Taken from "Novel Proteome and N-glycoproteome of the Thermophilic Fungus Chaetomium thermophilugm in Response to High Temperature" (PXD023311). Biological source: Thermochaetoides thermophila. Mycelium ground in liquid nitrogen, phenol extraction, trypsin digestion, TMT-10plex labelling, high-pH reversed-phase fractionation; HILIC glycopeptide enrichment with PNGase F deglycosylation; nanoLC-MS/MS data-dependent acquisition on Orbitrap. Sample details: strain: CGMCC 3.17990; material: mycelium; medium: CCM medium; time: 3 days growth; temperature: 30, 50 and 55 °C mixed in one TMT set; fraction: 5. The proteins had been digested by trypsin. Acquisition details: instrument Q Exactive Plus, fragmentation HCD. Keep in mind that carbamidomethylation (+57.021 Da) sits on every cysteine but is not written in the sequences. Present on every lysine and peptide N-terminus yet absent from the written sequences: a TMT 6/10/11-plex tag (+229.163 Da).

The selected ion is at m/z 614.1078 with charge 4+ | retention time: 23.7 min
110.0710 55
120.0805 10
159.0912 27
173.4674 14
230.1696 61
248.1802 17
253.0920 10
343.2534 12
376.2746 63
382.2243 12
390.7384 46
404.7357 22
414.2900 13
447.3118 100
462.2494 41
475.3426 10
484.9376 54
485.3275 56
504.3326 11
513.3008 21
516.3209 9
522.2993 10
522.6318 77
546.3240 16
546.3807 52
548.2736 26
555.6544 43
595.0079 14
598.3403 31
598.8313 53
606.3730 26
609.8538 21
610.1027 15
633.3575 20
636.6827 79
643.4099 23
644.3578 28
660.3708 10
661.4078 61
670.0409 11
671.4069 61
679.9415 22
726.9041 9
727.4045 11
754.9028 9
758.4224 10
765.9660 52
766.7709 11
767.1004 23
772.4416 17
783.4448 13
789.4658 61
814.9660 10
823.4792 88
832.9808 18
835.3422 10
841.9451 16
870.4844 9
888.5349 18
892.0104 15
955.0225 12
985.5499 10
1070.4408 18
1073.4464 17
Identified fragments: 376.2746 = y(1) | 447.3118 = y(2) | 546.3807 = y(3) | 661.4078 = y(4) | 789.4658 = y(5) | 888.5349 = y(6) | 679.9415 = y(8) 2+ | 765.9660 = y(10) 2+ | 823.4792 = y(11) 2+ | 892.0104 = y(12) 2+ | 595.0079 = y(12) 3+ | 343.2534 = b(1) | 414.2900 = b(2) | 485.3275 = b(3) | 671.4069 = b(4) | 404.7357 = b(5) 2+ | 462.2494 = b(6) 2+ | 548.2736 = b(8) 2+ | 726.9041 = b(9) 2+ | 484.9376 = b(9) 3+ | 783.4448 = b(10) 2+ | 522.6318 = b(10) 3+ | 832.9808 = b(11) 2+ | 555.6544 = b(11) 3+ | 598.3403 = b(12) 3+ | 636.6827 = b(13) 3+ | 772.4416 = y(5)-NH3 | 814.9660 = y(11)-NH3 2+ | 643.4099 = a(4) | 609.8538 = prec-NH3 4+ | 253.0920 = internal HD | 110.0710 = imm H | 159.0912 = imm W | 230.1696 = intact tag | 610.1027 = prec-NH3 4+ iso1 | 727.4045 = b(9) 2+ iso1
Suggested sequence: LAAWHDGDKLVQDVAK - very strong, 99%
Matched intensity: 74%
Cleavages seen: 14 of 15
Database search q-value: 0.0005
Observed mass: 2452.402 Da
Stretches of unproven order: G7-D8